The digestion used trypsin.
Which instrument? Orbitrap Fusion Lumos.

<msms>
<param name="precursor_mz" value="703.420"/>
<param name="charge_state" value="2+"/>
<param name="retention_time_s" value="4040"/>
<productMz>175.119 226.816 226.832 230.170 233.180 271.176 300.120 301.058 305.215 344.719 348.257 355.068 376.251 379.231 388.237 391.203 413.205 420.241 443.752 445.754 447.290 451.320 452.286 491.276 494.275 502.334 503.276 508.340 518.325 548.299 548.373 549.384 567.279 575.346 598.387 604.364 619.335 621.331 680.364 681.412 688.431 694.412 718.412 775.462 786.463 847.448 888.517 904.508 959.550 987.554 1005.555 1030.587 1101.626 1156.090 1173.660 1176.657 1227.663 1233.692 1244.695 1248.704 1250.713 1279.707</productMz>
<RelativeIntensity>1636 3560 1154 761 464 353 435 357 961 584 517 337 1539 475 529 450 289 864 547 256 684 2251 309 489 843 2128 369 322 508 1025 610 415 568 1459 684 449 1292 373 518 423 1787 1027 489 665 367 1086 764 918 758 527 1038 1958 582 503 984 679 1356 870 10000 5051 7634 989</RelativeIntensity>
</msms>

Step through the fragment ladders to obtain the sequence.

The precursor ion (m/z 703.420, charge 2+) has a neutral mass of 1404.825 Da.

Starting from water plus a proton (19.018), the y series reads from the C-terminus:
y1 175.119: +156.101 = R
y 502.334: +327.215 = a gap, not read here
y 718.412: +216.078 = a mass that would fit D + T, or E + S
y 888.517: +170.105 = a mass that would fit A + V, or G + L/I
y 959.550: +71.033 = A
y 1030.587: +71.037 = A
From the end of the y ladder to the whole peptide (MH+): 375.25 = A with the terminal +304.21

b ions in order from the N-terminus, measured from a proton (1.007):
b1 376.251: +375.244 = A with the terminal +304.21
b2 447.290: +71.039 = A
b3 518.325: +71.035 = A
b4 575.346: +57.021 = G
b5 688.431: +113.085 = L/I
b6 775.462: +87.031 = S
b7 904.508: +129.046 = E
b8 1005.555: +101.047 = T
Step from the last b ion to MH+ less water: 382.27 = a gap, not read here

Joining the ladders at b 1005.555 and y 175.119: 226.17 = a gap consistent with L/I + L/I

Combined: (tmtpro)-AAAGLSET<226.17>R. These steps give only the mass of each gap. L is written for L/I.

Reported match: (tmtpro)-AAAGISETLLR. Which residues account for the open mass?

LL weighs 226.168, for the gap of 226.17.
The whole peptide comes to 1404.826 Da, against 1404.825 measured.

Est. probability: 0.99
Fragment assignments:
- y1, 175.119
- y2-NH3, 271.176
- intact tag, 305.215
- a1, 348.257
- b1, 376.251
- b2, 447.290
- y4, 502.334
- b3, 518.325
- b4, 575.346
- b5, 688.431
- parent-H2O²⁺, 694.412
- y6, 718.412
- b6, 775.462
- y8, 888.517
- b7, 904.508
- y9, 959.550
- b8, 1005.555
- y10, 1030.587